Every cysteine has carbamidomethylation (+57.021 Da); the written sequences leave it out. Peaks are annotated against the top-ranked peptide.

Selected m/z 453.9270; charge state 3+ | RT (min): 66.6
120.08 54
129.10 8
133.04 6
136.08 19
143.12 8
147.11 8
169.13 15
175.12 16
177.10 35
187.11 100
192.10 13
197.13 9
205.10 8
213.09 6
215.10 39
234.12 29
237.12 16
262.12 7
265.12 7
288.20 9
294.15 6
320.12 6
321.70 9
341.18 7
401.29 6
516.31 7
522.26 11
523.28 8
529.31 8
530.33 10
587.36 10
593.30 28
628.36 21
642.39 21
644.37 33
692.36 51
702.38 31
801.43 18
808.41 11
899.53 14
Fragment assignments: 147.11: y1 +K | 642.39: y5 | 321.70: y5^2 | 899.53: y8 +SGI | 265.12: b2 +YT | 129.10: y1-18 | 237.12: a2 | 136.08: Y immonium
Possible identities:
1. YTPVSGIPELRK - fairly high, 90%
PTMs: none
Elemental formula: C62H102N16O18
Theoretical neutral mass: 1358.7558 Da
Mass error: +2.5 ppm
Cleavages seen: 4 of 11
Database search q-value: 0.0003
Measured neutral mass: 1358.759 Da
Residues the ladder does not order: Y1-T2, P3-V4, S5-I7, P8-R11

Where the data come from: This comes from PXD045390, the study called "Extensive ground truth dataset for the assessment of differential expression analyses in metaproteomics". Peptides were generated by digestion with trypsin. How were the spectra acquired? On Orbitrap Exploris 480, using HCD.